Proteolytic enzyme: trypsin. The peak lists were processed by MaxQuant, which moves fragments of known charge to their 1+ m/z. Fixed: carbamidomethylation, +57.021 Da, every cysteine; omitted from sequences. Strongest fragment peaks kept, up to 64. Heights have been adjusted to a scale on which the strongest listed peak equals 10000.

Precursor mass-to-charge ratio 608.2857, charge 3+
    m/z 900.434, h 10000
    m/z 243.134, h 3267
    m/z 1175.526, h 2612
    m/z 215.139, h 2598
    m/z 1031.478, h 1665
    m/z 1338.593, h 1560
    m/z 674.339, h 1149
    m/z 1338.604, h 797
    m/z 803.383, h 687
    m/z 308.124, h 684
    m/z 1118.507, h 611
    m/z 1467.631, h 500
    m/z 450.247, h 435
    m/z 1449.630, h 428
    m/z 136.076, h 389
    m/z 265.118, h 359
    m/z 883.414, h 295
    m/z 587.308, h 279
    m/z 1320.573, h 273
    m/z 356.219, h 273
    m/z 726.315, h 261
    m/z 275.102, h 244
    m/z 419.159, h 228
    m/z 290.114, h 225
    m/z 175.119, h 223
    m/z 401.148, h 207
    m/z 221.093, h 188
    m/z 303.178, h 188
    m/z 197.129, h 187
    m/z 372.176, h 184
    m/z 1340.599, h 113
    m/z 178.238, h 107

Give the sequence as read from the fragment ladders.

Precursor m/z 608.2857, charge 3+, neutral mass 1821.835 Da.

Reading from the C-terminal end, the y series starts at water plus a proton (19.018):
y1 175.119: +156.101 = R
y2 303.178: +128.059 = Q
y3 450.247: +147.069 = F
y4 587.308: +137.061 = H
y5 674.339: +87.031 = S
y6 803.383: +129.044 = E
y7 900.434: +97.051 = P
y8 1031.478: +131.044 = M
y9 1118.507: +87.029 = S
y10 1175.526: +57.019 = G
y11 1338.593: +163.067 = Y
y12 1467.631: +129.038 = E
From the last y ion up to MH+: 355.21 = an unresolved gap

b series | from N-terminus | start H+ (1.007):
b2 243.134: +242.127 = possibly E + L/I, or K + N (order not shown)
b3 356.219: +113.085 = L/I

These singly charged ions give only part of the sequence: [242.127]LEYGSMPESHFQR. L is written for L/I.

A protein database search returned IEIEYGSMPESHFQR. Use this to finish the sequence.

Gap 242.127 -> IE (242.127)
The whole peptide comes to 1821.836 Da, against 1821.835 measured.

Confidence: near certain, 99%
Marked peaks: y7 900.434; b2 243.134; y10 1175.526; a2 215.139; y8 1031.478; y11 1338.593; y5 674.339; y6 803.383; internal-YGS 308.124; y9 1118.507; y12 1467.631; y3 450.247; y12-H2O 1449.630; imm. Y 136.076; y7-NH3 883.414; y4 587.308; y11-H2O 1320.573; b3 356.219; internal-YGS-H2O 290.114; y1 175.119; internal-YG 221.093; y2 303.178; internal-EIE 372.176